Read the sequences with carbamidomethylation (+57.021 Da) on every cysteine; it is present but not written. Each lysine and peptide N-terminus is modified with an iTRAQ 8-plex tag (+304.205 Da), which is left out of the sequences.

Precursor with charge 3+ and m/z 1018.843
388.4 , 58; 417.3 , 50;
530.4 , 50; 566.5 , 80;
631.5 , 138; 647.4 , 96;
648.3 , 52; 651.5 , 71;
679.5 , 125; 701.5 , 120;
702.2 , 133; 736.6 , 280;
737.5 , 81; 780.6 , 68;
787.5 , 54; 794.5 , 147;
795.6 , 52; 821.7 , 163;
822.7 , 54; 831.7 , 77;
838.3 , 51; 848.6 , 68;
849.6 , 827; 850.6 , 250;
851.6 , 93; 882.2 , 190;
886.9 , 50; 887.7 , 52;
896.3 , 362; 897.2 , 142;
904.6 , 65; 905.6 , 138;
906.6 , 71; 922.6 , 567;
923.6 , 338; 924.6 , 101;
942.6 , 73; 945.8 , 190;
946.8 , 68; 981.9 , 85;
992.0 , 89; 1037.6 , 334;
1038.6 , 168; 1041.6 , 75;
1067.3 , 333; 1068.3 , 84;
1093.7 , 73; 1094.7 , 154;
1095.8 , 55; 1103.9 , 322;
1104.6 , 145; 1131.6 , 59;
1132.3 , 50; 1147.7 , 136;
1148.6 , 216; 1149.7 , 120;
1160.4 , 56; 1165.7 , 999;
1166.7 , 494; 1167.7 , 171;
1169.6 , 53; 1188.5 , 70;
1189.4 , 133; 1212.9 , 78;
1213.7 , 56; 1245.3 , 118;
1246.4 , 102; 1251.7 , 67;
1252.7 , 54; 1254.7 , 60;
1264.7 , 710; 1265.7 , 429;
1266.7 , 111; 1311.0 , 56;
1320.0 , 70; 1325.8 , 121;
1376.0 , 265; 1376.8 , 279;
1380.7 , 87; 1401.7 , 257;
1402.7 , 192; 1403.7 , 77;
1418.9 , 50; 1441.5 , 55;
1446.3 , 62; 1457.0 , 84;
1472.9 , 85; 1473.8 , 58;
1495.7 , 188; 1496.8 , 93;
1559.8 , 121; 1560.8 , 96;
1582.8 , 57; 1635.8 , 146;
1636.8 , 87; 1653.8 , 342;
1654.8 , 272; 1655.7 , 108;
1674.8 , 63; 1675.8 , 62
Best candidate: TCIGLPFSAEDSAHVQDQYTLLER (confidence 0.99)
Chemical formula: C126[13C]7H208N35[15N]O44S
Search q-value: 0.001
Residues the ladder does not order: T1-C2, P6-F7, S8-A9, L22-R24
Ions assigned: y3 = 417.3, y4 = 530.4, b2 = 566.5, y5 = 631.5, a3 = 651.5, b3 = 679.5, y11 2+ = 701.5, b4 = 736.6, b4 iso1 = 737.5, y13 2+ = 780.6, y6 = 794.5, y6 iso1 = 795.6, a5 = 821.7, b5-H2O = 831.7, y14 2+ = 838.3, b5 = 849.6, b5 iso1 = 850.6, b14 2+ = 896.3, y7-H2O = 904.6, y7-NH3 = 905.6, y7-NH3 iso1 = 906.6, y7 = 922.6, y7 iso1 = 923.6, b15 2+ = 945.8, y17 2+ = 981.9, y8 = 1037.6, y8 iso1 = 1038.6, b17 2+ = 1067.3, b7 = 1093.7, y19-H2O 2+ = 1094.7, y19 2+ = 1103.9, y9-H2O = 1147.7, y9-NH3 = 1148.6, y9-NH3 iso1 = 1149.7, y20 2+ = 1160.4, y9 = 1165.7, y9 iso1 = 1166.7, b19 2+ = 1212.9, y22 2+ = 1245.3, b9 = 1251.7, b9 iso1 = 1252.7, y10 = 1264.7, y10 iso1 = 1265.7, b21 2+ = 1320.0, b10 = 1380.7, y11 = 1401.7, y11 iso1 = 1402.7, y12 = 1472.9, y12 iso1 = 1473.8, b11 = 1495.7, b11 iso1 = 1496.8, y13 = 1559.8, y13 iso1 = 1560.8, b12 = 1582.8, b13 = 1653.8, b13 iso1 = 1654.8, y14 = 1674.8, y14 iso1 = 1675.8

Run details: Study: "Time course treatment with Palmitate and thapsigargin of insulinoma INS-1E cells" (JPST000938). Sample origin: Rattus rattus. Sample conditions: material: INS-1E insulinoma cells; strain: INS-1E. Protein cleavage by trypsin. MS/MS on LTQ Orbitrap Velos, fragmentation by CID. Fragments were measured at unit resolution, so match them within 0.5 m/z.